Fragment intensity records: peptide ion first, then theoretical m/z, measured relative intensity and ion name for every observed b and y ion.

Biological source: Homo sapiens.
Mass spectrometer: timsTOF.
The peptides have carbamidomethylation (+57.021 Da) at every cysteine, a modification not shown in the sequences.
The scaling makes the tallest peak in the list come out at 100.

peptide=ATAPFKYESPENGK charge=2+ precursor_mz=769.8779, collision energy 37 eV
pico 244.129 intens. 35 <b(3)>
pico 318.177 intens. 67 <y(3)>
pico 447.220 intens. 55 <y(4)>
pico 544.273 intens. 59 <y(5)>
pico 616.345 intens. 42 <b(6)>
pico 631.305 intens. 58 <y(6)>
pico 760.347 intens. 44 <y(7)>
pico 779.409 intens. 69 <b(7)>
pico 908.451 intens. 26 <b(8)>
pico 923.411 intens. 100 <y(8)>
pico 995.483 intens. 35 <b(9)>
pico 1051.505 intens. 36 <y(9)>
pico 1092.536 intens. 24 <b(10)>
pico 1198.574 intens. 22 <y(10)>
pico 1221.579 intens. 30 <b(11)>
pico 1295.627 intens. 34 <y(11)>
pico 1335.622 intens. 40 <b(12)>
pico 1366.664 intens. 32 <y(12)>
pico 1392.643 intens. 30 <b(13)>

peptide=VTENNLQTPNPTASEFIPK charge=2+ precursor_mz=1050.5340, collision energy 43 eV
pico 244.166 intens. 99 <y(2)>
pico 357.250 intens. 62 <y(3)>
pico 504.318 intens. 74 <y(4)>
pico 558.252 intens. 73 <b(5)>
pico 633.361 intens. 24 <y(5)>
pico 671.336 intens. 100 <b(6)>
pico 720.393 intens. 64 <y(6)>
pico 791.430 intens. 65 <y(7)>
pico 799.394 intens. 61 <b(7)>
pico 892.477 intens. 34 <y(8)>
pico 900.442 intens. 59 <b(8)>
pico 989.530 intens. 69 <y(9)>
pico 997.495 intens. 46 <b(9)>
pico 1103.573 intens. 51 <y(10)>
pico 1111.538 intens. 28 <b(10)>
pico 1200.626 intens. 33 <y(11)>
pico 1208.591 intens. 57 <b(11)>
pico 1301.674 intens. 58 <y(12)>
pico 1429.732 intens. 31 <y(13)>

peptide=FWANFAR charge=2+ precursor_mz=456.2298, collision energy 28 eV
pico 246.156 intens. 1 <y(2)>
pico 334.155 intens. 9 <b(2)>
pico 393.224 intens. 6 <y(3)>
pico 405.192 intens. 2 <b(3)>
pico 507.267 intens. 20 <y(4)>
pico 519.235 intens. 1 <b(4)>
pico 578.305 intens. 100 <y(5)>
pico 666.303 intens. 1 <b(5)>
pico 737.341 intens. 1 <b(6)>
pico 764.384 intens. 24 <y(6)>

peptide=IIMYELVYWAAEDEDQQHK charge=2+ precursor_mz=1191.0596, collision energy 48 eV
pico 521.279 intens. 56 <b(4)>
pico 540.289 intens. 81 <y(4)>
pico 650.322 intens. 55 <b(5)>
pico 655.316 intens. 39 <y(5)>
pico 763.406 intens. 100 <b(6)>
pico 784.358 intens. 77 <y(6)>
pico 862.474 intens. 41 <b(7)>
pico 899.385 intens. 22 <y(7)>
pico 1025.538 intens. 47 <b(8)>
pico 1028.428 intens. 54 <y(8)>
pico 1099.465 intens. 29 <y(9)>
pico 1170.502 intens. 55 <y(10)>
pico 1211.617 intens. 78 <b(9)>
pico 1356.582 intens. 50 <y(11)>
pico 1519.645 intens. 31 <y(12)>

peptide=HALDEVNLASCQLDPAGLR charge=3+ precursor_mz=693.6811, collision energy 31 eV
pico 288.203 intens. 51 <y(2)>
pico 333.166 intens. 50 <b(6)^2+>
pico 345.224 intens. 19 <y(3)>
pico 390.188 intens. 21 <b(7)^2+>
pico 437.214 intens. 16 <b(4)>
pico 446.730 intens. 65 <b(8)^2+>
pico 482.248 intens. 100 <b(9)^2+>
pico 513.314 intens. 97 <y(5)>
pico 515.261 intens. 42 <y(9)^2+>
pico 525.764 intens. 28 <b(10)^2+>
pico 558.777 intens. 31 <y(10)^2+>
pico 566.257 intens. 26 <b(5)>
pico 605.780 intens. 28 <b(11)^2+>
pico 628.341 intens. 98 <y(6)>
pico 650.838 intens. 63 <y(12)^2+>
pico 665.325 intens. 50 <b(6)>
pico 669.809 intens. 49 <b(12)^2+>
pico 726.351 intens. 45 <b(13)^2+>
pico 741.425 intens. 48 <y(7)>
pico 779.368 intens. 84 <b(7)>
pico 869.484 intens. 46 <y(8)>
pico 892.452 intens. 21 <b(8)>
pico 952.962 intens. 56 <b(18)^2+>
pico 963.489 intens. 64 <b(9)>
pico 1029.515 intens. 36 <y(9)>
pico 1050.521 intens. 27 <b(10)>
pico 1116.547 intens. 60 <y(10)>
pico 1187.584 intens. 14 <y(11)>
pico 1338.611 intens. 13 <b(12)>
pico 1566.722 intens. 23 <b(14)>

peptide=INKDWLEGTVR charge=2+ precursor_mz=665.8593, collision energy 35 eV
pico 356.229 intens. 60 <b(3)>
pico 375.235 intens. 19 <y(3)>
pico 432.257 intens. 99 <y(4)>
pico 471.256 intens. 92 <b(4)>
pico 561.299 intens. 100 <y(5)>
pico 657.336 intens. 36 <b(5)>
pico 674.383 intens. 44 <y(6)>
pico 770.420 intens. 20 <b(6)>
pico 860.462 intens. 73 <y(7)>
pico 899.462 intens. 11 <b(7)>
pico 975.489 intens. 29 <y(8)>
pico 1057.531 intens. 10 <b(9)>
pico 1103.584 intens. 28 <y(9)>
pico 1217.627 intens. 8 <y(10)>

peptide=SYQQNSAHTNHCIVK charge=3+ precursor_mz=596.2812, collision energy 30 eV
pico 379.161 intens. 16 <b(3)>
pico 504.756 intens. 58 <y(8)^2+>
pico 507.220 intens. 40 <b(4)>
pico 519.296 intens. 67 <y(4)>
pico 583.790 intens. 52 <y(10)^2+>
pico 621.263 intens. 75 <b(5)>
pico 640.812 intens. 61 <y(11)^2+>
pico 656.355 intens. 40 <y(5)>
pico 704.841 intens. 87 <y(12)^2+>
pico 708.295 intens. 89 <b(6)>
pico 768.870 intens. 100 <y(13)^2+>
pico 770.398 intens. 13 <y(6)>
pico 771.331 intens. 41 <b(13)^2+>
pico 820.865 intens. 29 <b(14)^2+>
pico 850.402 intens. 43 <y(14)^2+>
pico 871.445 intens. 55 <y(7)>
pico 1008.504 intens. 44 <y(8)>
pico 1166.573 intens. 17 <y(10)>
pico 1280.616 intens. 36 <y(11)>

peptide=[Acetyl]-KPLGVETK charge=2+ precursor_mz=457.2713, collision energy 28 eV
pico 248.160 intens. 48 <y(2)>
pico 268.166 intens. 47 <b(2)>
pico 381.250 intens. 10 <b(3)>
pico 438.271 intens. 32 <b(4)>
pico 476.271 intens. 38 <y(4)>
pico 646.377 intens. 100 <y(6)>
pico 666.382 intens. 33 <b(6)>
pico 767.430 intens. 6 <b(7)>